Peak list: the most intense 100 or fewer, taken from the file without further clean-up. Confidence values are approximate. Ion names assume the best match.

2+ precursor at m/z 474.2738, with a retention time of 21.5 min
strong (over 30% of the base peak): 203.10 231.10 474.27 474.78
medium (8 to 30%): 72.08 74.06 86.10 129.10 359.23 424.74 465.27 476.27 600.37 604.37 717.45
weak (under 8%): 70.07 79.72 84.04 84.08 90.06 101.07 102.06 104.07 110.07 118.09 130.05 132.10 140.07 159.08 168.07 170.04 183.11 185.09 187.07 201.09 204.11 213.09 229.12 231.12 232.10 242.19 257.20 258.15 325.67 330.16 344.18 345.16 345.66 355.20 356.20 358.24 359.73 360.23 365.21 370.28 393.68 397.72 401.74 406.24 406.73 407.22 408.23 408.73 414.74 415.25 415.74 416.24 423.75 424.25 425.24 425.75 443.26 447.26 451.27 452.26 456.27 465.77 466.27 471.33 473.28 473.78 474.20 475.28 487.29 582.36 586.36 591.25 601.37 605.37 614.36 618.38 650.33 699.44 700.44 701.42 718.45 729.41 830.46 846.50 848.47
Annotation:
y1 118.09
y4 476.27
y5 604.37
y6 717.45
y6^2 359.23
y7 846.50
y7^2 423.75
b2 231.10
b3 344.18
b5 600.37
b6 701.42
b7 830.46
b7^2 415.74
y2-18 229.12
y3-18 330.16
y5-18 586.36
y6-18 699.44
y7-18^2 414.74
b2-18 213.09
b5-18 582.36
b7-18^2 406.73
b7-17^2 407.22
a1 74.06
a2 203.10
precursor-18^2 465.27
precursor^2 474.27
internal IK 242.19
internal KK 257.20
internal KKT 358.24
internal IKK 370.28
internal IKKT 471.33
internal KKTE 487.29
immonium V 72.08
immonium E-18 84.04
immonium K-17 84.08
immonium L/I 86.10
immonium E 102.06
a2 isotope 204.11
b2 isotope 232.10
y6^2 isotope 359.73
y6^2 2nd isotope 360.23
y7-18^2 isotope 415.25
b7^2 isotope 416.24
y7^2 isotope 424.25
precursor-18^2 isotope 465.77
precursor-18^2 2nd isotope 466.27
precursor^2 isotope 474.78
precursor^2 2nd isotope 475.28
b5 isotope 601.37
y5 isotope 605.37
y6-18 isotope 700.44
y6 isotope 718.45
Suggested sequence: TEIKKTEV (99%)
Molecular formula: C41H74N10O15; Monoisotopic mass: 946.5335 Da; Error: -0.5 ppm; Intensity explained: 81%; Backbone bonds with an ion: 7 of 7; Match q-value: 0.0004; Protein: RuvB-like 1 (RUVBL1, Q9Y265); Taxon: Homo sapiens; Precursor neutral mass: 946.533 Da; Order not fixed by the main ion series: none

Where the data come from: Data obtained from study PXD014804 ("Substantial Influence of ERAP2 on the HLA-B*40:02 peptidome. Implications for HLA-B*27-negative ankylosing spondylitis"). The sample originates from Homo sapiens. The analysis was done without digesting the sample with a protease. Instrument = Q Exactive; fragmentation = HCD.